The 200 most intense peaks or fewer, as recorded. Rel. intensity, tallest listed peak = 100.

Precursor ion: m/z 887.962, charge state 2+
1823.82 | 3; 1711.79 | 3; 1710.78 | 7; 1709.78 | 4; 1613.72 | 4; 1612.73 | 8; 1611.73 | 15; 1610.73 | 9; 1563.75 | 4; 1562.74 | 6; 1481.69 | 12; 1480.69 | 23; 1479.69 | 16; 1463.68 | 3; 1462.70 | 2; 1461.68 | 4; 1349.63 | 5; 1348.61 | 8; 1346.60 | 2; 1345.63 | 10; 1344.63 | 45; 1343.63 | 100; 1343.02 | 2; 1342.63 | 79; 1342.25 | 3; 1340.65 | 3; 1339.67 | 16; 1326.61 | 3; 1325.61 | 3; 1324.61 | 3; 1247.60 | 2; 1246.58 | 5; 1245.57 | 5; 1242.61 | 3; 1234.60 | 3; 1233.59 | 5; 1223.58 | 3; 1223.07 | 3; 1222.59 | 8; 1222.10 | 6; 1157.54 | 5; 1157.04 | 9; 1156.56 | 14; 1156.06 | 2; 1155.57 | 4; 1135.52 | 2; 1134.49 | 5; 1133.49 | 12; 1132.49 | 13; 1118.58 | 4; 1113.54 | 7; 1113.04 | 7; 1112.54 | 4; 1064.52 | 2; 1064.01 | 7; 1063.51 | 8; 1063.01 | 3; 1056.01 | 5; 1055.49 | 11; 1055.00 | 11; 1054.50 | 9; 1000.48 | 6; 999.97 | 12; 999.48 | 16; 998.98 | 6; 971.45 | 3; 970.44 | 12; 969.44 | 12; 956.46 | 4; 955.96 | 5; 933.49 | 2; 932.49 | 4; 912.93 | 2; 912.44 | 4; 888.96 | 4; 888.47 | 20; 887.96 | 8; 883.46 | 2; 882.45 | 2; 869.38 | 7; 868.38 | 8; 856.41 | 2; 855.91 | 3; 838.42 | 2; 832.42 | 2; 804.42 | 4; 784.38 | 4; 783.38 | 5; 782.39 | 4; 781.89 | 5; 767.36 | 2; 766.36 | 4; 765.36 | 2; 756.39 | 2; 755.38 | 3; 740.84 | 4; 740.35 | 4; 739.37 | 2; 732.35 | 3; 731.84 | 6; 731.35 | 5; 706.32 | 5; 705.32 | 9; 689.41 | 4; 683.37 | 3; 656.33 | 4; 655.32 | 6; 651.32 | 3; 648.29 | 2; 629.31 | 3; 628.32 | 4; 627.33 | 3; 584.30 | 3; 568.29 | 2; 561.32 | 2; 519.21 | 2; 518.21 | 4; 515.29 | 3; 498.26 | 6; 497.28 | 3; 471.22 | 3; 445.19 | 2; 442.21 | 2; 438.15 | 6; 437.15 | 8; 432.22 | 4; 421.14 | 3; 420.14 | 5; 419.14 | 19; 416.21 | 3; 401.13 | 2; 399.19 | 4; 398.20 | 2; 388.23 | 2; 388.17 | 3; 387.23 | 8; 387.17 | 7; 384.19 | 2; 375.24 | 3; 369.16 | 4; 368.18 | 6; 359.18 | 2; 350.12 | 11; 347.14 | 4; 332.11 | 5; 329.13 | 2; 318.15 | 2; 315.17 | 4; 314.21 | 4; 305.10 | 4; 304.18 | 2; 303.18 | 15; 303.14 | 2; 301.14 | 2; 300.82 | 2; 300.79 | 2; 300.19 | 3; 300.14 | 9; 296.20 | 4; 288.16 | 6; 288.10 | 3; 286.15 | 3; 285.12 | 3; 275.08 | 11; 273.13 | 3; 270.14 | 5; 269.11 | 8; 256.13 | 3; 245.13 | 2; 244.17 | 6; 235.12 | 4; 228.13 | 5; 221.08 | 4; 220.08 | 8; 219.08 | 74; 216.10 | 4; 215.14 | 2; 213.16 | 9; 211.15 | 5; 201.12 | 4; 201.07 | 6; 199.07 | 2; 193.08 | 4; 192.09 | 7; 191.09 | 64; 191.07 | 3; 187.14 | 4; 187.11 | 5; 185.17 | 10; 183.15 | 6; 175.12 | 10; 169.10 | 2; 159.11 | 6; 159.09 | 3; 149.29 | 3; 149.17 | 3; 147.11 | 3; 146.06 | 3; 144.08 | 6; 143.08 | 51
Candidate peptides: {"VLTLDDWQDKWVTR": "90%"}
Calculated monoisotopic mass: 1773.9050 Da | Matched intensity: 8% | Cleavages seen: 12 of 13 | Neutral mass: 1773.909 Da | Order taken from the database: V12-T13
Assigned peaks: 159.09 (imm. W), 175.12 (y1+), 185.17 (a2+), 213.16 (b2+), 296.20 (b3-H2O+), 314.21 (b3+), 375.24 (y3+), 561.32 (y4+), 689.41 (y5+), 731.35 (y11++), 781.89 (y12++), 782.39 (y12++ M+1), 804.42 (y6+), 838.42 (y13++), 887.96 (precursor++), 932.49 (y7+), 933.49 (y7+ M+1), 1118.58 (y8+), 1233.59 (y9+), 1234.60 (y9+ M+1), 1348.61 (y10+), 1349.63 (y10+ M+1), 1562.74 (y12+), 1563.75 (y12+ M+1)

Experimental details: Taxonomy: Rattus norvegicus. Experimental condition: strain: Sprague-Dawley; material: liver; treatment: disulfiram; dose: 100 mg/kg body weight; medium: standard diet; time: 12 weeks. Digestion: trypsin. Fragment spectra were generated by HCD and measured on Q Exactive.